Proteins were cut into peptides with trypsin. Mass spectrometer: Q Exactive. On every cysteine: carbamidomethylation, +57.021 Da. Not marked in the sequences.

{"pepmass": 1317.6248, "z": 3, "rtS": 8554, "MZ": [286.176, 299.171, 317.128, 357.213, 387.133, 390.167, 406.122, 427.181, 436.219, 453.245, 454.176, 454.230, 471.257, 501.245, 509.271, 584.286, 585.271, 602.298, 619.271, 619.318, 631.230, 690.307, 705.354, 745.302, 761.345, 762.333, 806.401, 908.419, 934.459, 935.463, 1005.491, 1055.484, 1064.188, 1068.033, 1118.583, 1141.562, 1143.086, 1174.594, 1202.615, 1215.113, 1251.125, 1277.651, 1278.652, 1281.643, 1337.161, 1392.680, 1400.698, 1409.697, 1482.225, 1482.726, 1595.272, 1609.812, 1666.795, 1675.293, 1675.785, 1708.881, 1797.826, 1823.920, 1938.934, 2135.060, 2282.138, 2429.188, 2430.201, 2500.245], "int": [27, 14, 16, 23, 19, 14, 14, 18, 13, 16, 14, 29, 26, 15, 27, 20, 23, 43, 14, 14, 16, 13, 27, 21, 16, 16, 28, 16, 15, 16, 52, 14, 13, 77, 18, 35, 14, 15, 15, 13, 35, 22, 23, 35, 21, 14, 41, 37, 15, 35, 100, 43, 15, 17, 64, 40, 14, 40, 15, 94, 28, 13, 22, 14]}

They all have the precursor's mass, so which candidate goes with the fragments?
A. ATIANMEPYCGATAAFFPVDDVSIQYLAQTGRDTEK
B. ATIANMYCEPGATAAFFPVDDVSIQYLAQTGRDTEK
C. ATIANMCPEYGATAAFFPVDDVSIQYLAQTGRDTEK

Best fit: C
Matches (b and y ions) = 25 for A, 25 for B and 28 for C.

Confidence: confident
Assignments: 286.176: b3; 299.171: int(IAN); 317.128: int(ANM); 357.213: b4; 387.133: int(CPE); 390.167: int(PEY); 406.122: int(NMC); 427.181: int(PVDD); 453.245: b5-H2O; 454.230: b5-NH3; 471.257: b5; 584.286: b6-H2O; 585.271: b6-NH3; 602.298: b6; 619.271: int(PEYGAT); 705.354: y6; 745.302: b7-NH3; 762.333: b7; 806.401: y7; 934.459: y8; 935.463: y8+i; 1005.491: y9; 1068.033: y19^2; 1118.583: y10; 1141.562: y20^2; 1215.113: y21^2; 1281.643: y11; 1392.680: y12-NH3; 1400.698: y26^2; 1409.697: y12; 1482.225: y27^2; 1482.726: y27^2+i; 1595.272: y29^2; 1609.812: y14; 1666.795: y30-NH3^2; 1675.293: y30^2; 1675.785: y30^2+i; 1708.881: y15; 1797.826: y32^2; 1823.920: y16; 1938.934: y17; 2135.060: y19; 2282.138: y20; 2429.188: y21; 2430.201: y21+i; 2500.245: y22